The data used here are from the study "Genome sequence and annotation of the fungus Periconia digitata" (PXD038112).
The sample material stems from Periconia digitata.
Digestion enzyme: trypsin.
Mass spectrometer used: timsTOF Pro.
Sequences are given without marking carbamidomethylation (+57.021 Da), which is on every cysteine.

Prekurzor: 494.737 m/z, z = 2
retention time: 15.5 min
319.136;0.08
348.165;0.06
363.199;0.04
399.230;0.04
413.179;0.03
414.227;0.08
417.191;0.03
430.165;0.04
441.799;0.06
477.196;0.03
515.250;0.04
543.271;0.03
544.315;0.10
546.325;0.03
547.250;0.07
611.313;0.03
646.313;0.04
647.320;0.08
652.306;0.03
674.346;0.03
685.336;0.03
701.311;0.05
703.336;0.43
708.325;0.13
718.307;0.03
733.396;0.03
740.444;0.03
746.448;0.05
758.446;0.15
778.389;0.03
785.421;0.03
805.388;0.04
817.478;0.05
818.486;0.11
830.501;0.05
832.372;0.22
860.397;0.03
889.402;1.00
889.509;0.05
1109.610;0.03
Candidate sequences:
* VGEGVVEHY	confident
Modifications: none
Chemical formula: C44H65N11O15
Monoisotopic mass: 987.4662 Da
Bond coverage: 6 of 8
Specificity: one end was not made by the enzyme
Labelled peaks: 319.136: y2, 430.165: y3-H2O, 547.250: y4, 646.313: y5, 685.336: y6-H2O, 703.336: y6, 832.372: y7, 889.402: y8